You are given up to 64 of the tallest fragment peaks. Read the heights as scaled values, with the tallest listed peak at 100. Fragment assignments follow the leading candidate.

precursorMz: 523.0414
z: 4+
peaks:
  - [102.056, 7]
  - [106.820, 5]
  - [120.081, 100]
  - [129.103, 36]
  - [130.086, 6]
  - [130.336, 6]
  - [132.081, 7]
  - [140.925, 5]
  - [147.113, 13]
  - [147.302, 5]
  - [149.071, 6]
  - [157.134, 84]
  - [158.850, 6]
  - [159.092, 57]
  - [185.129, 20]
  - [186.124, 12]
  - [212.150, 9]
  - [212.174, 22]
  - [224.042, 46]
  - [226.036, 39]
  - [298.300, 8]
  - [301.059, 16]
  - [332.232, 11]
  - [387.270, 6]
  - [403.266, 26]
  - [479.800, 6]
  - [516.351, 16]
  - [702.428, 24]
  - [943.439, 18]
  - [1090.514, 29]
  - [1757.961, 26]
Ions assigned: 147.113 y1 +K; 332.232 y3 +GK; 403.266 y4 +A; 516.351 y5 +I; 702.428 y6 +W; 1757.961 y16; 185.129 b2 +AL; 129.103 y1-H2O; 130.086 y1-NH3; 157.134 a2; 186.124 internal GK; 102.056 Imm-E; 120.081 Imm-F; 159.092 Imm-W
Best candidate: ALFGVDRLDTGEIWIAGKK, probability 0.90
Monoisotopic mass: 2088.1368 Da
Matched intensity: 65%
Backbone bonds with an ion: 7 of 18
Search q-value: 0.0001
Protein match: Ribose import ATP-binding protein RbsA (rbsA, P36947)
Location: 296-314
Organism: Bacillus subtilis
Order not fixed by the main ion series: A1-L2, G4-I13, G17-K18

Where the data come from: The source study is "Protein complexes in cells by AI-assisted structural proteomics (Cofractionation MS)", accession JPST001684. organism=Bacillus subtilis subsp. subtilis str. 168. Recorded for this sample: strain: 168. Enzymatic digestion was performed using trypsin. Instrument = Q Exactive.